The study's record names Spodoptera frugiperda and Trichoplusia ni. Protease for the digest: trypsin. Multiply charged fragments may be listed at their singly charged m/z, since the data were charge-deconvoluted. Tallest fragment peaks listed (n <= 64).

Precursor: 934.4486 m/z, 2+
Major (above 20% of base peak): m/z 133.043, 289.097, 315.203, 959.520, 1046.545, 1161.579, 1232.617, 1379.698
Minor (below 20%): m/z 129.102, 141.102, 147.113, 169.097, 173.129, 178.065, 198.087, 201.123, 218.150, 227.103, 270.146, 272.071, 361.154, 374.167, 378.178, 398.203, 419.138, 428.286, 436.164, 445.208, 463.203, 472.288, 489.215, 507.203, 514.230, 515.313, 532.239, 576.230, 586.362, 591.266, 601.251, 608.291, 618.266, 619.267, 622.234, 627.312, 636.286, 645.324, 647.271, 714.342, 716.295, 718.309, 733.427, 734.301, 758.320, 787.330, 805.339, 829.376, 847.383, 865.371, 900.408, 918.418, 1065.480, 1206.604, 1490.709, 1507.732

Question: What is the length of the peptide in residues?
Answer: 17 residues long.

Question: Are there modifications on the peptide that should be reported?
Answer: Yes. Modification entry: carbamidomethylation on C3.

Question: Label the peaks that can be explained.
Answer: 147.113 is y(1), 218.150 is y(2), 315.203 is y(3), 428.286 is y(4), 515.313 is y(5), 586.362 is y(6), 733.427 is y(7), 959.520 is y(9), 1046.545 is y(10), 1161.579 is y(11), 1232.617 is y(12), 1379.698 is y(13), 1507.732 is y(14), 201.123 is b(2), 361.154 is b(3), 489.215 is b(4), 636.286 is b(5), 129.102 is y(1)-H2O, 1490.709 is y(14)-NH3, 618.266 is b(5)-H2O, 173.129 is a(2), 608.291 is a(5), 141.102 is int(PA-CO), 169.097 is int(PA), 227.103 is int(PE), 289.097 is int(C(cam)Q), 436.164 is int(C(cam)QF), 445.208 is int(PEFA), 507.203 is int(C(cam)QFA), 532.239 is int(PEFAS), 645.324 is int(PEFASI), 133.043 is immonium C(cam)

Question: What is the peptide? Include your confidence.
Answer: SLC(cam)QFADSPEFASIPAK [firm]